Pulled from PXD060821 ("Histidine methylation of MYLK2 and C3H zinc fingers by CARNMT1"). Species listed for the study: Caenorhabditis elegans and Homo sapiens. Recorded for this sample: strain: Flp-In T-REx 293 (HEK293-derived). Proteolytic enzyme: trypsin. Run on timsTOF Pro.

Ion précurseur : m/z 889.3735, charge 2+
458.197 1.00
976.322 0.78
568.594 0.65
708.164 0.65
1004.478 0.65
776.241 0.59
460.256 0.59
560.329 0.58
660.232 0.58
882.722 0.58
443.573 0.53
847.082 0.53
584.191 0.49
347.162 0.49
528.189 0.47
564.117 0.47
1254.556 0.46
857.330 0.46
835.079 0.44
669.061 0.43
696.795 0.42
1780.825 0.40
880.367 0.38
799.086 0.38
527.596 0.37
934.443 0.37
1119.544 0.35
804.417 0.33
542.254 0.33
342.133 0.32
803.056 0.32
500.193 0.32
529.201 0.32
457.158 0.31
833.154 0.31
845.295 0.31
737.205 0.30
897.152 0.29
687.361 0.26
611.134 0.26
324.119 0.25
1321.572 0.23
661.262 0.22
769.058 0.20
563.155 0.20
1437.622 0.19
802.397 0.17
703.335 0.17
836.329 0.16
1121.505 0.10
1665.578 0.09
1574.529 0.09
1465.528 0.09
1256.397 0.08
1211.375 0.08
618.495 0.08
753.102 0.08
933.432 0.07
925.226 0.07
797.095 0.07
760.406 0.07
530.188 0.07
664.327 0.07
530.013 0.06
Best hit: [Delta:H(2)C(2)]-DAEDAMDAMDGAVLDGR
P(correct): 85%
Modified residues: an acetaldehyde adduct on the N-terminus | Calculated mass: 1776.7295 Da | Share of listed intensity explained: 27% | Cleavages seen: 9 of 16 | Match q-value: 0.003 | Source protein: Serine/arginine-rich splicing factor 2 (SRSF2, Q01130) | Residues: 67-83 | Observed mass: 1776.732 Da | Order not fixed by the main ion series: D1-E3, M6-D7, G11-V13, D15-R17
Assignments: 976.322 [b9] | 1004.478 [y10] | 460.256 [y4] | 347.162 [y3] | 528.189 [b5] | 880.367 [parent-H2O^2+] | 342.133 [b3] | 500.193 [a5] | 457.158 [b4] | 845.295 [b8] | 687.361 [y7] | 324.119 [b3-H2O] | 1321.572 [y13] | 802.397 [y8] | 933.432 [y9]